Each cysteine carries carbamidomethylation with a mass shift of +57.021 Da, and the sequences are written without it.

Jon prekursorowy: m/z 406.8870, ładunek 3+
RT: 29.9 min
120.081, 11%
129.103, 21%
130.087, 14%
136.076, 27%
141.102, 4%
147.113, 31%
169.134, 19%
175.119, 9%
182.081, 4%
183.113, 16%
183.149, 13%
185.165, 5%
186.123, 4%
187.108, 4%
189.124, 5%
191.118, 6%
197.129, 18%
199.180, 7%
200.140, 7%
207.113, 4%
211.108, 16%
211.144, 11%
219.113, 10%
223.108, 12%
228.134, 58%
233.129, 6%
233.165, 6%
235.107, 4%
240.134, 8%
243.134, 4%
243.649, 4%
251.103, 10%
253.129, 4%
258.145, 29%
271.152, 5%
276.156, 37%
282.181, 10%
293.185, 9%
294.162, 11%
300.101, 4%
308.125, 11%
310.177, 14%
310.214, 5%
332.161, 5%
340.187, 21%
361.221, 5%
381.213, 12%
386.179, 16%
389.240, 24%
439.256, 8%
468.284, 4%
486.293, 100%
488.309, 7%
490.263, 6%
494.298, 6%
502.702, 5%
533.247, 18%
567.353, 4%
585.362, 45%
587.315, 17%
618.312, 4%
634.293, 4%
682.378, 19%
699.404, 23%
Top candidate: NRDFTPVIEK, probability 0.99
Modified residues: none
Elemental formula: C54H87N15O17
Calculated mass: 1217.6404 Da
Precursor mass error: -1.0 ppm
Explained intensity: 33%
Cleavages seen: 8 of 9
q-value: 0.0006
Observed mass: 1217.639 Da
Order taken from the database: N1-R2
Peak labels: y1+ = 147.113, y2+ = 276.156, y3+ = 389.240, y4+ = 488.309, y5+ = 585.362, y5++ = 293.185, b2+ = 271.152, b3+ = 386.179, b4+ = 533.247, b5+ = 634.293, y1-H2O+ = 129.103, y1-NH3+ = 130.087, y2-H2O+ = 258.145, y5-H2O+ = 567.353, int PVI = 310.214, int PVIE = 439.256, F immonium = 120.081

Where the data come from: The sample was taken from Moorella thermoacetica ATCC 39073. Conditions of this sample: strain: ATCC 39073. The protein sample was treated with trypsin for digestion. Spectra were acquired by HCD fragmentation; the instrument was Orbitrap Fusion Lumos.